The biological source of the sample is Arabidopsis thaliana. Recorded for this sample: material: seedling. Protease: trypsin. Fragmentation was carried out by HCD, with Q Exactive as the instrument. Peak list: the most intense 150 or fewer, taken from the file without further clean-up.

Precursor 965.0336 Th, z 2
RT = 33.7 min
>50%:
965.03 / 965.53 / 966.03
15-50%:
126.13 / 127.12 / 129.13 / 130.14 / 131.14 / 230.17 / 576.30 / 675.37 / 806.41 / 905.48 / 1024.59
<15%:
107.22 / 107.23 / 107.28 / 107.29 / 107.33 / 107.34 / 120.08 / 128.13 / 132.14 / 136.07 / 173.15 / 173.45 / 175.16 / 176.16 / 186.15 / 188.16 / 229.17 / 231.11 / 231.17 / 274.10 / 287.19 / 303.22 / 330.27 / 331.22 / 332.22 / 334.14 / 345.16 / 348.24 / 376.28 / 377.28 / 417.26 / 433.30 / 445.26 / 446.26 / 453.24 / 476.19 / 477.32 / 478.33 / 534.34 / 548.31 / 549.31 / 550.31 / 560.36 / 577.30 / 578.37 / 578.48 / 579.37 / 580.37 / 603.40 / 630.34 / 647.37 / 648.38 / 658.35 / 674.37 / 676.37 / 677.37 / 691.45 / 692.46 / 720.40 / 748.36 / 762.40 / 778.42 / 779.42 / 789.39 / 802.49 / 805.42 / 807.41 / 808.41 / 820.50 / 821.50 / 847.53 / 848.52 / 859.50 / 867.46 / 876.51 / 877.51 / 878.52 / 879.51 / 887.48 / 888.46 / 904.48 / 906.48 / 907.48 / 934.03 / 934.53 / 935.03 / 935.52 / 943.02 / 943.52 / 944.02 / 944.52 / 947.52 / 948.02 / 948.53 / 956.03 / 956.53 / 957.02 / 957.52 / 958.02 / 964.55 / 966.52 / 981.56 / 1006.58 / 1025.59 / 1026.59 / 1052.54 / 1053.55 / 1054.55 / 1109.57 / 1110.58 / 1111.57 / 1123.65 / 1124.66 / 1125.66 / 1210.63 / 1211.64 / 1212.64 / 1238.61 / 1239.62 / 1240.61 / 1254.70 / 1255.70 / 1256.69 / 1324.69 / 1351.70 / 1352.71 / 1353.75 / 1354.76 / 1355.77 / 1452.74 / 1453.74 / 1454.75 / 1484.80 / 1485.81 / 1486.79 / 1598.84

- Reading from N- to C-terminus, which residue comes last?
  Lysine, i.e. K.

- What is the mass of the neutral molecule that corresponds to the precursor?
  The neutral mass is 1928.053 Da, from (m/z − 1.00728) × 2.

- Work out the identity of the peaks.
  precursor^2 965.03
precursor^2 isotope 965.53
precursor^2 2nd isotope 966.03
b5 806.41
b4 675.37
reporter ion 131.14
reporter ion 129.13
reporter ion 126.13
whole tag 230.17
y7 1024.59
reporter ion 130.14
b3 576.30
b6 905.48
reporter ion 127.12
y6 877.51
reporter ion 128.13
y3 578.37
y1 376.28
y9 1254.70
y7 isotope 1025.59
y2 477.32
a3 548.31
b2 445.26
b5 isotope 807.41
precursor-NH3^2 956.53
y4 691.45
y8 1123.65
b6 isotope 906.48
b4 isotope 676.37
b9 1238.61
b7 1052.54
precursor-NH3^2 isotope 957.02
y9 isotope 1255.70
b1 331.22
y6 isotope 878.52
a4 647.37
precursor-H2O^2 956.03
y8 isotope 1124.66
y10 1353.75
b3 isotope 577.30
precursor-NH3^2 2nd isotope 957.52
b9 isotope 1239.62
b7 isotope 1053.55
y3 isotope 579.37
b5 2nd isotope 808.41
a1 303.22
b8 1109.57
b6 2nd isotope 907.48
y7 2nd isotope 1026.59
b10 1351.70
y5 820.50
y10 isotope 1354.76
a5 778.42
y9 2nd isotope 1256.69
y4 isotope 692.46
a3 isotope 549.31
y1 isotope 377.28
b7 2nd isotope 1054.55
b9 2nd isotope 1240.61
b10 isotope 1352.71
a4 isotope 648.38
y2 isotope 478.33
a2 417.26
y8 2nd isotope 1125.66
y6 2nd isotope 879.51
b4 2nd isotope 677.37
whole tag isotope 231.17
y10 2nd isotope 1355.77
int FGE 334.14
y5 isotope 821.50
b11 1452.74
precursor-NH3^2 3rd isotope 958.02
y6-H2O 859.50
reporter ion isotope 132.14
int NMV 345.16
y7-H2O 1006.58
b1 isotope 332.22
a5 isotope 779.42
y5-H2O 802.49
b5-NH3 789.39
y3-H2O 560.36
b11 2nd isotope 1454.75
b4-NH3 658.35
y11 isotope 1485.81
int MV 231.11
y11 1484.80
y12 1598.84
immonium F 120.08
b11 isotope 1453.74
y3 2nd isotope 580.37
a3 2nd isotope 550.31

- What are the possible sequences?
  1. [+229.1629]-TNMVMVFGEITTK[+229.1629]: 0.99

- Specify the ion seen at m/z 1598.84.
  That's y12 at m/z 1598.84, in other words the last 12 residues (NMVMVFGEITTK), charge 1+.

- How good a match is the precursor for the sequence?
  Taking 965.0331 as the calculated m/z, the error equals +0.5 ppm.

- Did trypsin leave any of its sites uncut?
  No site was missed.

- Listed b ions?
  b1, b2, b3, b4, b5, b6, b7, b8, b9, b10 and b11.